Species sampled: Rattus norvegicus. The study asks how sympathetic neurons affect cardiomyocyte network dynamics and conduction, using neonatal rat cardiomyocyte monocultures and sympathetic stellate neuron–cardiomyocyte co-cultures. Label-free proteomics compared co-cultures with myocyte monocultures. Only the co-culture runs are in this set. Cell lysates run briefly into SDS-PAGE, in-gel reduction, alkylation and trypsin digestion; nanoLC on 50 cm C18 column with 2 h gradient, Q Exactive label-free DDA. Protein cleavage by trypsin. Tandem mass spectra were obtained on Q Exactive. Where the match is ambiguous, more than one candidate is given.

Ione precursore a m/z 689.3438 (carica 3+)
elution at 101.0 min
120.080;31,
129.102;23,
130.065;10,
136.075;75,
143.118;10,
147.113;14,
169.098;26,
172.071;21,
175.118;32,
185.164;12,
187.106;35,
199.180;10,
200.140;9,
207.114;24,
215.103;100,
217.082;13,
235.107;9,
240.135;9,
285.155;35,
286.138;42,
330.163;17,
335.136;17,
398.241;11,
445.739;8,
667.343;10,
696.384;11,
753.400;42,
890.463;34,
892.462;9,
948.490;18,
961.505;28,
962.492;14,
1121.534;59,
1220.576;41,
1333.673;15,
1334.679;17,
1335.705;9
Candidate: VDAYGNLLVC(+57.02)AHGFNFIR (almost certain, 99%)
Calculated mass: 2065.0204 Da | Error: -5.2 ppm | Organism: Rattus norvegicus | Neutral mass: 2065.010 Da | Residues whose order the peaks leave open: V1-D2, Y4-L7, F14-I17
Annotation:
120.080: F immonium
136.075: Y immonium
172.071: int. GN
175.118: y1
187.106: a2
207.114: int. AY-CO
215.103: b2
235.107: int. AY
285.155: int. GNL
286.138: b3
335.136: int. YGN
398.241: int. GNLL
445.739: y7^2
667.343: y11^2
696.384: y5
753.400: y6
890.463: y7
961.505: y8
1121.534: y9
1220.576: y10
1333.673: y11
1334.679: y11+i